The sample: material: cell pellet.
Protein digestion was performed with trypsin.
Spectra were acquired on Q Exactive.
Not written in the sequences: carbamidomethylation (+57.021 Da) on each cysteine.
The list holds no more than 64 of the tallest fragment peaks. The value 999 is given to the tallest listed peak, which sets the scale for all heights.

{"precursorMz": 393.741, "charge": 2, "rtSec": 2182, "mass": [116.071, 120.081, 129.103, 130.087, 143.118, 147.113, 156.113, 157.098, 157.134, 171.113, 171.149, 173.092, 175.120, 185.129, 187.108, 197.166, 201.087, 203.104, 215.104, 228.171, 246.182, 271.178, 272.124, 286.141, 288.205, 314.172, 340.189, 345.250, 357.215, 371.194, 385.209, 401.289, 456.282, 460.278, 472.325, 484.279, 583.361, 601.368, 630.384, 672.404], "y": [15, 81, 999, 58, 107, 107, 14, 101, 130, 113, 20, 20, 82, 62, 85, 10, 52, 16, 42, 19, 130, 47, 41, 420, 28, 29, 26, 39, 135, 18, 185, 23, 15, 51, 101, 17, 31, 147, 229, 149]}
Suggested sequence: GVGLDVVK
How sure: very high
Modifications: none | Chemical formula: C35H63N9O11 | Theoretical neutral mass: 785.4647 Da | Backbone bonds with an ion: 5 of 7 | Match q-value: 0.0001 | Neutral mass: 785.467 Da | Order not fixed by the main ion series: G1-V2, G3-L4
Marked peaks: a2 (129.10), y1-NH3 (130.09), internal GL-CO (143.12), y1 (147.11), b2 (157.10), internal GL (171.11), internal DV-CO (187.11), internal DV (215.10), y2-H2O (228.17), y2 (246.18), internal GLD (286.14), y3 (345.25), y4 (460.28), y6 (630.38)
Probable second peptide in the scan: LAEAILR/2 at m/z 393.25, with y1 (175.12), b2 (185.13), y2 (288.21), b3 (314.17), b4 (385.21), y3 (401.29), y4 (472.33), y5 (601.37), y6 (672.40)